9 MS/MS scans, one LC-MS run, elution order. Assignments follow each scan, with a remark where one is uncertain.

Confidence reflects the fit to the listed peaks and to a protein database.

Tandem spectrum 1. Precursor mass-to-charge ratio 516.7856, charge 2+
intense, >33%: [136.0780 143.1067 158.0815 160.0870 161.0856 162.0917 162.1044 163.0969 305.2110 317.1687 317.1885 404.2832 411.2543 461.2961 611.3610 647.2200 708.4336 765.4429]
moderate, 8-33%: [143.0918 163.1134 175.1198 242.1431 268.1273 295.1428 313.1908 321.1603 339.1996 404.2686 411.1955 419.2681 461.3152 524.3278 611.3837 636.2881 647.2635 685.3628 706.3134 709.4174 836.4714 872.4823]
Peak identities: nothing assigned
Putative peptide: not identified
Measured neutral mass: 1031.557 Da

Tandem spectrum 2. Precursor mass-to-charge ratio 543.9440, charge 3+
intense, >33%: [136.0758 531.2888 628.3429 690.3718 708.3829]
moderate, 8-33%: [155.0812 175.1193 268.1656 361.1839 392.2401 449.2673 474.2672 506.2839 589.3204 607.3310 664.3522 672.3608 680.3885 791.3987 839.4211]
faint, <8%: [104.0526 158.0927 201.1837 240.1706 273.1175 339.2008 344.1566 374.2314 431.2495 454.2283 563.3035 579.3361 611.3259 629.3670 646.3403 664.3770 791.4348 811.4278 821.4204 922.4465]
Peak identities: 175.1193 = y1, 821.4204 = y6, 449.2673 = b2, 506.2839 = b3, 607.3310 = b4, 158.0927 = y1-NH3, 273.1175 = y2-NH3, 431.2495 = b2-H2O, 589.3204 = b4-H2O, 579.3361 = a4
Putative peptide: [+304.2054]-GSGTSDLDFRDR - 0.75
Measured neutral mass: 1628.810 Da

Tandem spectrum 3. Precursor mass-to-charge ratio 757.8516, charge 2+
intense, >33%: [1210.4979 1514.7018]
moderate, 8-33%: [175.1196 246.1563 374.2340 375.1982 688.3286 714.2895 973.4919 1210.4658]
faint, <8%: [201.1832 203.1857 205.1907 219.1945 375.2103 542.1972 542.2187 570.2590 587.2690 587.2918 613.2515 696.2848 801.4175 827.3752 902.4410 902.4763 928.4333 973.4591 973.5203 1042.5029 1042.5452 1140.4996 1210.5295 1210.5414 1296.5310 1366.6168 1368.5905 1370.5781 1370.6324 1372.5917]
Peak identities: nothing assigned
Putative peptide: no reliable match
Measured neutral mass: 1513.689 Da

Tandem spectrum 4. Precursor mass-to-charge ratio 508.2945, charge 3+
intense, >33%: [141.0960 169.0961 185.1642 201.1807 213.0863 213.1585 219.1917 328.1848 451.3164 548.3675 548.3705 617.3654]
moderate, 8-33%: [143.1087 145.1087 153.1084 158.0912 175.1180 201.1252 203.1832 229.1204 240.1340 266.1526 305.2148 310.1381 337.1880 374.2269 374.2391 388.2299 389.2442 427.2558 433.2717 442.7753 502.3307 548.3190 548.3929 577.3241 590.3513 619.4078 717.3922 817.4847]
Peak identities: 175.1180 = y1, 577.3241 = y4, 548.3190 = b2, 817.4847 = b4, 158.0912 = y1-NH3, 305.2148 = tag ion
Putative peptide: [+304.2054]-GWRLEVRM[+15.9949]R - 0.25
Measured neutral mass: 1521.862 Da

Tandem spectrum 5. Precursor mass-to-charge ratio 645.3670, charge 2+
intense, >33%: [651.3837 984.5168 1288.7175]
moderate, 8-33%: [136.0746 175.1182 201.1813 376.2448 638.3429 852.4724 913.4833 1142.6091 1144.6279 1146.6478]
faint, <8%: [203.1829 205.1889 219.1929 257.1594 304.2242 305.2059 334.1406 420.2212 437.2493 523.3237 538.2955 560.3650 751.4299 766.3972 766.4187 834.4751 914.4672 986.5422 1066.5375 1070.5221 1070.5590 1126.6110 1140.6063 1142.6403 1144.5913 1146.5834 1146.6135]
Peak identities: nothing assigned
Putative peptide: unassigned
Measured neutral mass: 1288.719 Da

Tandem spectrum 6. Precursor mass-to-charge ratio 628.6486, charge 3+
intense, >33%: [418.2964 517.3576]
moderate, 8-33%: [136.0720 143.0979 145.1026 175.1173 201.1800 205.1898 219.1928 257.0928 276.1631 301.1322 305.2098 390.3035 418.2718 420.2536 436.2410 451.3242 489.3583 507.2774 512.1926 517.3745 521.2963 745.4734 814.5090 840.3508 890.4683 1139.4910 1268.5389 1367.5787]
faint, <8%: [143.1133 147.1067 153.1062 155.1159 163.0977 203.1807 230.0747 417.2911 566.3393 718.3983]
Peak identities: nothing assigned
Putative peptide: unidentified
Measured neutral mass: 1882.924 Da

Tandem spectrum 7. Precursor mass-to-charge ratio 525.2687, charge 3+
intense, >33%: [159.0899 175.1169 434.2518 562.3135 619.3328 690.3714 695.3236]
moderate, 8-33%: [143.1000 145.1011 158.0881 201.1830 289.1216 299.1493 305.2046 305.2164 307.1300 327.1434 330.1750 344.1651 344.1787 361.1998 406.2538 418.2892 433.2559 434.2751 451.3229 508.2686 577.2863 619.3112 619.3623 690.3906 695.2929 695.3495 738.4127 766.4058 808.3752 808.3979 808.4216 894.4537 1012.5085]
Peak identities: nothing assigned
Putative peptide: none found
Measured neutral mass: 1572.784 Da

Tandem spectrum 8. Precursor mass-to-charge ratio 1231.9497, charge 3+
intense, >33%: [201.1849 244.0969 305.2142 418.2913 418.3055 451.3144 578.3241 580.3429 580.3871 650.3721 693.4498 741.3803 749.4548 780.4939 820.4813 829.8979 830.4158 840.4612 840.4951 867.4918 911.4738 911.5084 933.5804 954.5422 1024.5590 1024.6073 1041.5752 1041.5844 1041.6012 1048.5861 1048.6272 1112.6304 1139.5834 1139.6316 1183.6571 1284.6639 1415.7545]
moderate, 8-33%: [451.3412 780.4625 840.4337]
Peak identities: nothing assigned
Putative peptide: not identified
Measured neutral mass: 3692.827 Da

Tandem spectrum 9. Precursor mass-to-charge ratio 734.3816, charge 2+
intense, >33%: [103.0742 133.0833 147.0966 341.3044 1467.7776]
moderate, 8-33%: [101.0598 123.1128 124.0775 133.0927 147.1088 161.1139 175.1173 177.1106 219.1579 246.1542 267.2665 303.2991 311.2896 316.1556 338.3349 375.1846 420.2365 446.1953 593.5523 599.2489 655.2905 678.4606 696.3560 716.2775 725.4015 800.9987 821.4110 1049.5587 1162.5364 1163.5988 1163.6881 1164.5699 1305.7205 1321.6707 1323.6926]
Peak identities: nothing assigned
Putative peptide: unidentified
Measured neutral mass: 1466.749 Da

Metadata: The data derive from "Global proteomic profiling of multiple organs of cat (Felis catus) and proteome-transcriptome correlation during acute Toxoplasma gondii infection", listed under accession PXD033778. Origin (species): Felis catus. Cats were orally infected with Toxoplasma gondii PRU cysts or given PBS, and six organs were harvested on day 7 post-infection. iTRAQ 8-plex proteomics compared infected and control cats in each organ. The protein sample was treated with trypsin for digestion. Data acquired on TripleTOF 5600.